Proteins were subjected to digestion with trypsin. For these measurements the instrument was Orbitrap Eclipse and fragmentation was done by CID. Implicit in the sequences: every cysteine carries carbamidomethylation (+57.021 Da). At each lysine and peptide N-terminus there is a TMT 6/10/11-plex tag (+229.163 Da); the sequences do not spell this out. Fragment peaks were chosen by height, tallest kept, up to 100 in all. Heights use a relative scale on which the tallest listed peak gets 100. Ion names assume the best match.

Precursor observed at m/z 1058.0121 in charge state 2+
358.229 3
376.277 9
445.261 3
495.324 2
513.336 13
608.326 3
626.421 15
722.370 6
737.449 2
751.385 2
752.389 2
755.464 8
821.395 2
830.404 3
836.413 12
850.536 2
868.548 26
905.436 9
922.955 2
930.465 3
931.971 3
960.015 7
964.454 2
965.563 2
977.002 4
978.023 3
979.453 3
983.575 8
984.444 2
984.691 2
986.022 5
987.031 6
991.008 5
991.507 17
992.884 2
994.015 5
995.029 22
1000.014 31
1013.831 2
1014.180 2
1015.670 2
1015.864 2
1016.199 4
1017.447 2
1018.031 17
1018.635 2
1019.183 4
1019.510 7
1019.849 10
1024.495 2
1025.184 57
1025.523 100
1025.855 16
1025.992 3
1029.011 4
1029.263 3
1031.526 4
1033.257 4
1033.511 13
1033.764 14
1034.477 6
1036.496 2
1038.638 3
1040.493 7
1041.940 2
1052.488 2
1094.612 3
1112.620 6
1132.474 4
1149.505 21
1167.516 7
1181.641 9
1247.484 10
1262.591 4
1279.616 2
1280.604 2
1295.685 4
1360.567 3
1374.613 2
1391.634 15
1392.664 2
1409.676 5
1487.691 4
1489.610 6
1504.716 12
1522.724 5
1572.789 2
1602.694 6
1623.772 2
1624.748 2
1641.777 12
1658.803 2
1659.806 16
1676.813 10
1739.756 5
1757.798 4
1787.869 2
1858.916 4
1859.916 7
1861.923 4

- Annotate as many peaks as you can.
  868.548 -> y5, 1149.505 -> b8-H3PO4, 626.421 -> y3, 1391.634 -> b10-H3PO4, 513.336 -> y2, 1504.716 -> b11-H3PO4, 1641.777 -> b12-H3PO4, 836.413 -> b5, 1247.484 -> b8, 376.277 -> y1, 1181.641 -> y8-H3PO4, 905.436 -> b6-H3PO4, 755.464 -> y4, 983.575 -> y6, 1489.610 -> b10, 1112.620 -> y7, 1602.694 -> b11, 1034.477 -> b7-H3PO4, 722.370 -> b4, 1739.756 -> b12, 1295.685 -> y9-H3PO4, 1262.591 -> b9-H3PO4, 1757.798 -> y12, 445.261 -> b2, 1094.612 -> y7-H2O, 358.229 -> b1, 1360.567 -> b9, 608.326 -> b3, 1572.789 -> y11-H3PO4, 850.536 -> y5-H2O, 965.563 -> y6-H2O, 495.324 -> y2-H2O, 1279.616 -> y8, 821.395 -> b12-H3PO4 2+, 737.449 -> y4-H2O

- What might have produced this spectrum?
  QSYNNS(ph)EDIEIHK
Assignment confidence: confident, 99%
Other possibilities: none close

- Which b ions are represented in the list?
  b1, b2, b3, b4, b5, b8, b9, b10, b11 and b12.

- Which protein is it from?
  Uncharacterized protein (PF3D7_1457900, Q8IKQ1), residues 189 to 201.

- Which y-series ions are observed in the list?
  y1, y2, y3, y4, y5, y6, y7, y8 and y12.